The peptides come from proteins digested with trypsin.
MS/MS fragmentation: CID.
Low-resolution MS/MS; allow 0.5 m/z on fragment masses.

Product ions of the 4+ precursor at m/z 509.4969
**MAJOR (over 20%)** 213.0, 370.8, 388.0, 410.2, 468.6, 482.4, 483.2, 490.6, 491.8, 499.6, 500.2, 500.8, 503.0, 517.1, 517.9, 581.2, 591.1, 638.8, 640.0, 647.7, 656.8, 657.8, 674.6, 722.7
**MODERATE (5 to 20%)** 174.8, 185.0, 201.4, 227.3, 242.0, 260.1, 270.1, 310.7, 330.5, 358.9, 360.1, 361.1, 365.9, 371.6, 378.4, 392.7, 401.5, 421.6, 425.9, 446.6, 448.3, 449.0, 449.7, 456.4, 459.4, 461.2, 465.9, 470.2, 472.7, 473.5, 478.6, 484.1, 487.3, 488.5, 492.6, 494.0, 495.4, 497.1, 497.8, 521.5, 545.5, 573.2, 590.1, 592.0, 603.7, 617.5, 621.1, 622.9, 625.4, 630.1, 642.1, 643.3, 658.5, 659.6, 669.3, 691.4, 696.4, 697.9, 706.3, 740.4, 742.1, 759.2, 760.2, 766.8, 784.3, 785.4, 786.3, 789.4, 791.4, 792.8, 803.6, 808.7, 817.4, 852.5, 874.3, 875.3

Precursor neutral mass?
Taking the proton mass 1.00728 off the m/z and then multiplying by 4 gives 2033.958 Da.

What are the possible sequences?
* REDCSPADKPYIEEARR, probability 99%

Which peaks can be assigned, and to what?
{"482.4": "y12^3", "517.1": "y8^2", "638.8": "y10^2", "581.2": "y9^2", "591.1": "b5", "674.6": "y11^2", "874.3": "b8", "759.2": "b7", "592.0": "b5+i", "573.2": "b5-18", "875.3": "b8+i", "817.4": "b14^2", "760.2": "b7+i"}

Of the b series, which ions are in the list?
b5, b7, b8 and b14.

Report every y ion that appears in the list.
y8, y9, y10, y11 and y12.

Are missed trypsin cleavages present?
Cleavage did not occur after R1 and R16; the total is 2.

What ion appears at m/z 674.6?
The peak at m/z 674.6 comes from y11^2, that is, the last 11 residues (ADKPYIEEARR), charge 2+.